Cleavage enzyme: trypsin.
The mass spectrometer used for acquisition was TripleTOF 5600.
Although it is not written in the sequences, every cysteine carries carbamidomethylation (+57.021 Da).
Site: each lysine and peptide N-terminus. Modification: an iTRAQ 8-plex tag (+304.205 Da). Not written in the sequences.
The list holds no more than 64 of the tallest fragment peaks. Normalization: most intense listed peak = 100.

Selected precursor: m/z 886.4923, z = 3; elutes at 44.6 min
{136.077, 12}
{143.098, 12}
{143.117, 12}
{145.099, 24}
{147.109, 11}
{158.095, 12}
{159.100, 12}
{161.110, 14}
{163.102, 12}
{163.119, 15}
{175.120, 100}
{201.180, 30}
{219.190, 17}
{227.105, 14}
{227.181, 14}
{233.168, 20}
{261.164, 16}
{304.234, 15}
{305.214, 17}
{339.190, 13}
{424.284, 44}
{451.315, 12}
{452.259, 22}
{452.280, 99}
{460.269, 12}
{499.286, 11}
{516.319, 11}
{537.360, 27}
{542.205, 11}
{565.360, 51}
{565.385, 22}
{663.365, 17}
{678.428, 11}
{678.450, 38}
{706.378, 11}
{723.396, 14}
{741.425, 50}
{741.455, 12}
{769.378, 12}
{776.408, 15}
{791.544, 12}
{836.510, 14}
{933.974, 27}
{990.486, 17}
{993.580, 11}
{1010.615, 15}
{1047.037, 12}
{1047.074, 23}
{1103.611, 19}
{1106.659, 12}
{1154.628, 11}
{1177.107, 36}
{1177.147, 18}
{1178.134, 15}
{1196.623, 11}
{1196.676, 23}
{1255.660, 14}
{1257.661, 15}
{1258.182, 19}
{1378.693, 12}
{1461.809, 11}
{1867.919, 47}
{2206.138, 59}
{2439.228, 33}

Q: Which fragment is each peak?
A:
ion	m/z
y1 +R	175.120
y4 +LLD	516.319
y6 +PQ	741.425
y8 +LR	1010.615
y10 +GE	1196.676
y11^2+ +E	663.365
y13^2+ +PE	776.408
y17^2+	933.974
y19^2+ +LI	1047.037
y20^2+ +I	1103.611
b1 +F	452.280
b2 +I	565.360
b3 +L	678.450
b4 +I	791.544
b8	1106.659
b11 +PEE	1461.809
y1-17	158.095
y4-17	499.286
y8-17	993.580
a1	424.284
a2	537.360
int(PE)	227.105
cleaved tag	305.214

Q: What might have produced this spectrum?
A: FILIGSGNPEEGELRPQLLDR
ID confidence: 99%
Not ruled out: none in contention